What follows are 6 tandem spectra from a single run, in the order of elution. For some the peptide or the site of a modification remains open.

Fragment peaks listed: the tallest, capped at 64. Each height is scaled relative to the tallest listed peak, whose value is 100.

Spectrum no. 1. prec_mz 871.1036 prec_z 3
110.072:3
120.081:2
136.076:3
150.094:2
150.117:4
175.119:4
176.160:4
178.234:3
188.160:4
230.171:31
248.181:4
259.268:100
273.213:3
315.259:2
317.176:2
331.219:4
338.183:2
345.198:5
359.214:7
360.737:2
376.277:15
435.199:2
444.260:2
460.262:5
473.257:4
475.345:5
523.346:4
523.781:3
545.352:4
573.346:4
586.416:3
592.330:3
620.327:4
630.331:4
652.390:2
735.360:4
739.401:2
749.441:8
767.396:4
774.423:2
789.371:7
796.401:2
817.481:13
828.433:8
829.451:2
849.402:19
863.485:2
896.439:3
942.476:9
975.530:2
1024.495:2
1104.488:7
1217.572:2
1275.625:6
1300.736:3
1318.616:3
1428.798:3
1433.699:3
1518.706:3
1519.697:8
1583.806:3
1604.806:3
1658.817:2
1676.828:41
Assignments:
m/z 120.08: immonium F
m/z 230.17: intact tag
m/z 345.20: b1
m/z 376.28: y1
m/z 523.35: y2
m/z 523.78: b6(2+)
m/z 652.39: y3
m/z 749.44: y4
m/z 817.48: b3
m/z 863.49: y5
m/z 1275.63: b8
m/z 1433.70: b10
Rank 1: [TMT6plex]-DK[TMT6plex]N[Deamidated]GGN[Deamidated]NDTGWENPEFK[TMT6plex]
Match probability: 0.80
Other contenders: [TMT6plex]-DK[TMT6plex]N[Deamidated]GGNN[Deamidated]DTGWENPEFK[TMT6plex], probability 0.10
The doubt is over which residue is modified.

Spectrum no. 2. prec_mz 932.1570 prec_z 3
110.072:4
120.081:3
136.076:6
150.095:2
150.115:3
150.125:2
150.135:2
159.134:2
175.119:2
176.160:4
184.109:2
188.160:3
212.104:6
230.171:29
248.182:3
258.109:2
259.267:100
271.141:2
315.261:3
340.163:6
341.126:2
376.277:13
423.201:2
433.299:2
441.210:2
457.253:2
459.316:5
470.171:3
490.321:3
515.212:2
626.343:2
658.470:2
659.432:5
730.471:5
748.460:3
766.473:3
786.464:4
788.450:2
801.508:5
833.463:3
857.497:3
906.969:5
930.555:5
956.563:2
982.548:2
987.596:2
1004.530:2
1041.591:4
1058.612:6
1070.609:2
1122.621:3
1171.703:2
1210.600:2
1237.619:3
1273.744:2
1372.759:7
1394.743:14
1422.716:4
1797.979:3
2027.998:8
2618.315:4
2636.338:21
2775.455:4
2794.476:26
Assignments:
m/z 120.08: immonium F
m/z 136.08: immonium Y
m/z 230.17: intact tag
m/z 376.28: y1
m/z 490.32: y2
m/z 658.47: b2
m/z 748.46: y4-18
m/z 766.47: y4
m/z 906.97: b14(2+)
m/z 982.55: y6
m/z 987.60: b5
m/z 1372.76: b10
m/z 1422.72: y10
m/z 2794.48: precursor
Rank 1: [TMT6plex]-AK[TMT6plex]EAEAAGADFVGDTDYINK[TMT6plex] + a sodium ion in place of a proton (+21.982 Da) (site open)
Match probability: 0.40
Other contenders: n/a

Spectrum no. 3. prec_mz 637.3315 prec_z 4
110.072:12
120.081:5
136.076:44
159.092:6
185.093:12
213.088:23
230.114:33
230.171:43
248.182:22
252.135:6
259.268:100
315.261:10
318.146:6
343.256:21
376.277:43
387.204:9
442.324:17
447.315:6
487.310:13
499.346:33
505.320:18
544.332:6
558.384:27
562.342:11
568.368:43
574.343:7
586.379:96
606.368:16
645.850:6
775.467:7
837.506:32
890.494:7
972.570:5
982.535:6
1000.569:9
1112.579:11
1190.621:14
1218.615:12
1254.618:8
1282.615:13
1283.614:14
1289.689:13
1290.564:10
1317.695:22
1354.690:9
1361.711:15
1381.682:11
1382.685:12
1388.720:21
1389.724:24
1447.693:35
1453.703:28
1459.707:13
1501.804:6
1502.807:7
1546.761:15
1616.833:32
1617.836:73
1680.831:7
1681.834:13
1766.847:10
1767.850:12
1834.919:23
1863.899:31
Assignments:
m/z 136.08: immonium Y
m/z 230.17: intact tag
m/z 252.14: int. PPG
m/z 315.26: a1
m/z 318.15: int. PGY
m/z 343.26: b1
m/z 376.28: y1
m/z 442.32: b2
m/z 487.31: y2-18
m/z 499.35: b3
m/z 505.32: y2
m/z 558.38: a4
m/z 568.37: b4-18
m/z 586.38: b4
m/z 606.37: y3
m/z 837.51: b7
m/z 972.57: a8
m/z 1000.57: b8
m/z 1112.58: y8
m/z 1447.69: y11
m/z 1546.76: y12
m/z 1766.85: y14
m/z 1767.85: y14+i
m/z 1863.90: y15
Rank 1: [TMT6plex]-LVGSPPGYVGYDEGGQLTEK[TMT6plex] with a sodium ion in place of a proton (+21.982 Da) (unlocalised)
Match probability: 0.90
Other contenders: n/a

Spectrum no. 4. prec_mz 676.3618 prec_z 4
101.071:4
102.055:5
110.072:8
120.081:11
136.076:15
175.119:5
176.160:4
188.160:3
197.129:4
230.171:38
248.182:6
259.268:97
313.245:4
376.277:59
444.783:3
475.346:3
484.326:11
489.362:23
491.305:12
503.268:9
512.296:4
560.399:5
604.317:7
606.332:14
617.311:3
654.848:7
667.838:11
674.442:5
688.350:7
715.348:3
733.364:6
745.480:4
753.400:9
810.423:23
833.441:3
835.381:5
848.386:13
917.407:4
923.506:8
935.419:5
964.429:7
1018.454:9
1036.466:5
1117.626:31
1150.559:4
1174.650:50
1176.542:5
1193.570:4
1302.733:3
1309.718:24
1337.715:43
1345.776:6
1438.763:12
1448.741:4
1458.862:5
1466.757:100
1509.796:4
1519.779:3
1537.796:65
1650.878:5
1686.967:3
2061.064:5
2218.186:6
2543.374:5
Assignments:
m/z 101.07: immonium Q
m/z 102.06: immonium E
m/z 120.08: immonium F
m/z 136.08: immonium Y
m/z 230.17: intact tag
m/z 376.28: y1
m/z 444.78: b4(2+)
m/z 491.31: y2
m/z 606.33: y3
m/z 753.40: y4
m/z 810.42: y5
m/z 923.51: y6
m/z 1117.63: b6
m/z 1174.65: b7
m/z 1309.72: a8
m/z 1337.72: b8
m/z 1438.76: a9
m/z 1448.74: b9-18
m/z 1466.76: b9
m/z 1509.80: y11-18
m/z 1519.78: b10-18
m/z 1537.80: b10
m/z 1650.88: b11
Rank 1: [TMT6plex]-K[TMT6plex]TAENDGYEAIQLGFDDK[TMT6plex] as its M+1 isotope
Match probability: 0.95
Other contenders: n/a
Modified residues: a TMT 6/10/11-plex tag on the N-terminus, a TMT 6/10/11-plex tag on K1 and a TMT 6/10/11-plex tag on K18; Bonds covered: 13 of 17; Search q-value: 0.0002

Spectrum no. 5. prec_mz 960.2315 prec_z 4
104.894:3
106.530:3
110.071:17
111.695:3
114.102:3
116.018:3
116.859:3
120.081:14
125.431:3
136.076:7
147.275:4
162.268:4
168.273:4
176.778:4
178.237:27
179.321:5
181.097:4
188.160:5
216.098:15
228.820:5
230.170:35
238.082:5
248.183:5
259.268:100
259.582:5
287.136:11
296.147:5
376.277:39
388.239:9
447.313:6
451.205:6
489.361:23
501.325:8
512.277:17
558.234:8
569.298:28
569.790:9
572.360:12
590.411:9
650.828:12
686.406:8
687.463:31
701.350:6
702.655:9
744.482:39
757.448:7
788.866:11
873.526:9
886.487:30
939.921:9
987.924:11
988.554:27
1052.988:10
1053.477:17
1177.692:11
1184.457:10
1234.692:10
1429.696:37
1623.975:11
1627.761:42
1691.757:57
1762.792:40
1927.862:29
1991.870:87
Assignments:
m/z 110.07: immonium H
m/z 120.08: immonium F
m/z 136.08: immonium Y
m/z 216.10: int. SQ
m/z 230.17: intact tag
m/z 287.14: int. SQA
m/z 376.28: y1
m/z 388.24: b2
m/z 489.36: y2
m/z 501.33: b3
m/z 512.28: b8(2+)
m/z 569.30: b9(2+)
m/z 572.36: b4
m/z 590.41: y3
m/z 650.83: b10(2+)
m/z 686.41: b5
m/z 687.46: y4
m/z 744.48: y5
m/z 757.45: b6
m/z 788.87: b12(2+)
m/z 873.53: y6
m/z 886.49: b7
m/z 987.92: b16-17(2+)
m/z 988.55: y7
m/z 1052.99: b17(2+)
m/z 1234.69: y9
m/z 1429.70: b11
m/z 1627.76: b13-64
m/z 1691.76: b13
m/z 1762.79: b14
m/z 1927.86: b16-64
m/z 1991.87: b16
Rank 1: [TMT6plex]-SAIANAEHNYEM[Oxidation]DAN[Deamidated]NLVISQAFVDEGPTLK[TMT6plex] as its M+1 isotope
Match probability: 0.70
Other contenders: [TMT6plex]-SAIANAEHNYEM[Oxidation]DAN[Deamidated]N[Deamidated]LVISQAFVDEGPTLK[TMT6plex], probability 0.05

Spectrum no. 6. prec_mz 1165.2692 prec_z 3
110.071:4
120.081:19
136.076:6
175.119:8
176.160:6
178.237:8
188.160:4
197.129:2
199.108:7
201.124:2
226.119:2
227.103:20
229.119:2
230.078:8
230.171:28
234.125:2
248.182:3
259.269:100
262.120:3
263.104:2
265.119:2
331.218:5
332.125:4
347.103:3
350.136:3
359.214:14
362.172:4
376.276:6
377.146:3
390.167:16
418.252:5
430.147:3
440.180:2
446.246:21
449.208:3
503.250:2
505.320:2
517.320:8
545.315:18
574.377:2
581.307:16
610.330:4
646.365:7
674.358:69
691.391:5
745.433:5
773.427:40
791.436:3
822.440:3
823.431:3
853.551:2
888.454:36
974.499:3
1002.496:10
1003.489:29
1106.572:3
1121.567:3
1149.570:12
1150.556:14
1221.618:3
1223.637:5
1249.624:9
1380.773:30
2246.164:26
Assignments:
m/z 120.08: immonium F
m/z 136.08: immonium Y
m/z 175.12: y1
m/z 197.13: int. VP
m/z 199.11: int. PE-28
m/z 201.12: int. VE-28
m/z 227.10: int. PE
m/z 229.12: int. VE
m/z 230.08: int. N[Deamidated]N
m/z 230.17: intact tag
m/z 234.13: int. NF-28
m/z 262.12: int. NF
m/z 263.10: int. FD
m/z 331.22: a1
m/z 359.21: b1
m/z 377.15: int. N[Deamidated]NF
m/z 390.17: int. PEY
m/z 418.25: a2
m/z 446.25: b2
m/z 503.25: int. PEYL
m/z 517.32: a3
m/z 545.32: b3
m/z 581.31: y5
m/z 646.37: y9-18(2+)
m/z 674.36: b4
m/z 745.43: a5
m/z 773.43: b5
m/z 823.43: y7
m/z 888.45: b6
m/z 974.50: a7
m/z 1002.50: b7
m/z 1121.57: a8
m/z 1149.57: b8
m/z 1380.77: y10
m/z 2246.16: y17
Rank 1: [TMT6plex]-ESVEVN[Deamidated]NFVPEYLTFDAEK[TMT6plex]LEGTFTR
Match probability: 0.98
Other contenders: n/a
Modified residues: a TMT 6/10/11-plex tag on the N-terminus, deamidation on N6 and a TMT 6/10/11-plex tag on K19; Precursor mass error: +4.3 ppm; Bonds covered: 13 of 25; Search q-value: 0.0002

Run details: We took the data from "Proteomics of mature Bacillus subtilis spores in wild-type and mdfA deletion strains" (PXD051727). Organism of origin: Bacillus subtilis PY79. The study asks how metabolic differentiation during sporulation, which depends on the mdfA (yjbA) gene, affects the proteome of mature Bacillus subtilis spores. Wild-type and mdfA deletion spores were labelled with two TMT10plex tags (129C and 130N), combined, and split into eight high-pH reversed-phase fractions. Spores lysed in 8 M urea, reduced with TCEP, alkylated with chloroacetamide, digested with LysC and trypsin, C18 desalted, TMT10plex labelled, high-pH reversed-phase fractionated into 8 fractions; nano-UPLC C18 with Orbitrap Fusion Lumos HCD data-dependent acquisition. Sample details: strain: PY79; material: mature spores; extract: high pH reversed-phase peptide fraction; fraction: 3. The peptides come from proteins digested with trypsin.